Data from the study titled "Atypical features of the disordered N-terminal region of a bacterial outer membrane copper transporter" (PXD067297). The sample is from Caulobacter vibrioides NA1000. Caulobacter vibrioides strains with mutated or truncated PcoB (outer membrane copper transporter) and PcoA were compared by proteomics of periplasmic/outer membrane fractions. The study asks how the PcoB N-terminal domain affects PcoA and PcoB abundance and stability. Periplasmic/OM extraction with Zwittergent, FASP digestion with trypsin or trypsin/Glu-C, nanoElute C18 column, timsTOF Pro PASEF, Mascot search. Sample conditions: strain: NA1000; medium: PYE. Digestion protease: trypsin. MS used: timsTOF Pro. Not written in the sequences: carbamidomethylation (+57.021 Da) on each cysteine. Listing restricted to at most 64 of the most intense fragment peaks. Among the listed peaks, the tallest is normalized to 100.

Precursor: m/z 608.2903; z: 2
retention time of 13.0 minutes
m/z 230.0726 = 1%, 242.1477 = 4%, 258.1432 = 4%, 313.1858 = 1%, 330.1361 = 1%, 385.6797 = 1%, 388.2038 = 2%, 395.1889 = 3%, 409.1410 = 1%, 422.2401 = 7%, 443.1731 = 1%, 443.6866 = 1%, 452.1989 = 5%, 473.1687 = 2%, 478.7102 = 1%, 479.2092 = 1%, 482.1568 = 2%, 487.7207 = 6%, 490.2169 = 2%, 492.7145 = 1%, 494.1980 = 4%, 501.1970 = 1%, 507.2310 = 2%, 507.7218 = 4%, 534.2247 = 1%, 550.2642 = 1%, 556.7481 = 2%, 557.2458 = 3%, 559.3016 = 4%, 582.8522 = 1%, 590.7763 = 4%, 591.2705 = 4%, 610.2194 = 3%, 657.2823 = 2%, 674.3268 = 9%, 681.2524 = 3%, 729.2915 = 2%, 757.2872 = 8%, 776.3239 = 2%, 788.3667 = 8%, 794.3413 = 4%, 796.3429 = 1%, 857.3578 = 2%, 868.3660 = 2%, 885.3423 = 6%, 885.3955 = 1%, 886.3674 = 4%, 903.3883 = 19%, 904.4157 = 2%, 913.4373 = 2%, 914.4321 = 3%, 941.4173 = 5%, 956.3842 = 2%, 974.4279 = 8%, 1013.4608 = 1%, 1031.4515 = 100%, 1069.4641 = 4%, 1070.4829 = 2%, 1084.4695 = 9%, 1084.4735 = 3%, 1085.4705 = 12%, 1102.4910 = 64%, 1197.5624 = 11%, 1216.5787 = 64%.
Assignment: LAGADNDHFQK
ID confidence: near certain
Chemical formula: C52H78N16O18
Monoisotopic mass: 1214.5680 Da
Error: -1.6 ppm
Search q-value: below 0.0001
From protein: Octaprenyl diphosphate synthase (CCNA_02198, A0A0H3C986)
Stretches of unproven order: none
Peak labels: b3+ at 242.15, y2-NH3+ at 258.14, b4+ at 313.19, y6-H2O++ at 385.68, y3+ at 422.24, y7-NH3++ at 443.69, y7++ at 452.20, y8-H2O++ at 478.71, y8-NH3++ at 479.21, y8++ at 487.72, y9-H2O++ at 507.23, y9-NH3++ at 507.72, y4+ at 559.30, b7+ at 657.28, y5+ at 674.33, b8-H2O+ at 776.32, y6+ at 788.37, b8+ at 794.34, y7-H2O+ at 885.40, y7-NH3+ at 886.37, y7+ at 903.39, b9+ at 941.42, y8+ at 974.43, y9+ at 1031.45, b10+ at 1069.46, y10-H2O+ at 1084.47, y10-NH3+ at 1085.47, y10+ at 1102.49